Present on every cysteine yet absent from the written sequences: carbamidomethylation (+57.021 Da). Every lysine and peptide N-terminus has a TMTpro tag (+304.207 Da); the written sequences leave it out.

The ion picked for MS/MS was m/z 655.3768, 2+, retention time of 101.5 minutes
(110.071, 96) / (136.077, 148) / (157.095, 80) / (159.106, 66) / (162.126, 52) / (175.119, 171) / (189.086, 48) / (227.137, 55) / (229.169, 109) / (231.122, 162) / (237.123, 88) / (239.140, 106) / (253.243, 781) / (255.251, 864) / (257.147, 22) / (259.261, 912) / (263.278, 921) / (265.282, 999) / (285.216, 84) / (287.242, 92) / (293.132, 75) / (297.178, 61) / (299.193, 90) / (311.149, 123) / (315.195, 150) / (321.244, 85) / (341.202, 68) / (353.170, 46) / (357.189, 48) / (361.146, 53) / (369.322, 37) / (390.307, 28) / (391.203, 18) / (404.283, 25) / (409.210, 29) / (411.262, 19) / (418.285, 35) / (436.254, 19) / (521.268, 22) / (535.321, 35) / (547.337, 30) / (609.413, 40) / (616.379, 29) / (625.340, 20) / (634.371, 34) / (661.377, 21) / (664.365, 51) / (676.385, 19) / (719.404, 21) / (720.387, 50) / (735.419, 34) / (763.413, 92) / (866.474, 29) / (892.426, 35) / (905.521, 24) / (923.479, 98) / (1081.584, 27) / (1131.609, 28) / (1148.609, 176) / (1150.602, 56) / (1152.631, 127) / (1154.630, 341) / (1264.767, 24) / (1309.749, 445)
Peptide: LESTMGLVR
P(correct): 90%
Alternative assignments: none
Mods: only the fixed ones
Chemical formula: C50[13C]7H101N13[15N]2O17S
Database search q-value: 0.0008
Measured neutral mass: 1308.739 Da
Peak identities:
| m/z | ion |
|---|---|
| 1309.749 | prec |
| 175.119 | y1 |
| 923.479 | b6 |
| 763.413 | y7 |
| 634.371 | b3 |
| 735.419 | b4 |
| 547.337 | b2 |
| 866.474 | b5 |
| 390.307 | a1 |
| 676.385 | y6 |

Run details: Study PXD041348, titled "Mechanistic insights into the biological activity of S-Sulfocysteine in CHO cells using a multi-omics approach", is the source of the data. Biological source: Cricetulus griseus. The study examines how S-sulfocysteine, a cysteine derivative used in feeds, is taken up and metabolized by antibody-producing CHO-K1 GS cells during a fed-batch process. Cells fed cysteine or S-sulfocysteine were sampled over culture days for metabolomics and TMT-based proteomics. These runs are high-pH fractions of one TMT-multiplexed day-10 proteome sample. The sample: run type: fraction series; strain: CHO-K1 GS; material: cells; extract: tryptic peptides, high pH reversed-phase fraction; fraction: fraction 3. Protease used: trypsin. Analysis was carried out on timsTOF Pro.